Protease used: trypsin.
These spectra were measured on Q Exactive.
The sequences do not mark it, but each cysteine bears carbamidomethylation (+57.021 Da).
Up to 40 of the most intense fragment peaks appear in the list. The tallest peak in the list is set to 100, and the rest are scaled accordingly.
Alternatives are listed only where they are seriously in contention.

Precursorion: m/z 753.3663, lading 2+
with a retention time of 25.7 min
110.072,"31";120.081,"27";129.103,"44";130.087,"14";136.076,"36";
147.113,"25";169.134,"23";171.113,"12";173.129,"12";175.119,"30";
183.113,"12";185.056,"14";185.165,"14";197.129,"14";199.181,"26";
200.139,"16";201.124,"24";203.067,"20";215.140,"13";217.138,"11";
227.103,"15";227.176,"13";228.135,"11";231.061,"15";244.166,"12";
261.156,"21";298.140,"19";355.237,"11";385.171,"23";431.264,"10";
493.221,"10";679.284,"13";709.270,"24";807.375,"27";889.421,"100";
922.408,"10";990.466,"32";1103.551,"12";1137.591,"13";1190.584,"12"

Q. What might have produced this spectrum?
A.
1) DSLSLTPLGEACSR (99%)

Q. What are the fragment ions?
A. 175.119 y1, 185.056 b2-H2O, 203.067 b2, 298.140 b3-H2O, 385.171 b4-H2O, 493.221 y4, 679.284 y6, 889.421 y8, 990.466 y9, 1103.551 y10, 1190.584 y11

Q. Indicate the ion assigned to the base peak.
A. It is y8 at m/z 889.421: the last 8 residues (PLGEACSR), charge 1+.

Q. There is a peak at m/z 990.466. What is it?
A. The ion at m/z 990.466 is y9, corresponding to the last 9 residues (TPLGEACSR), charge 1+.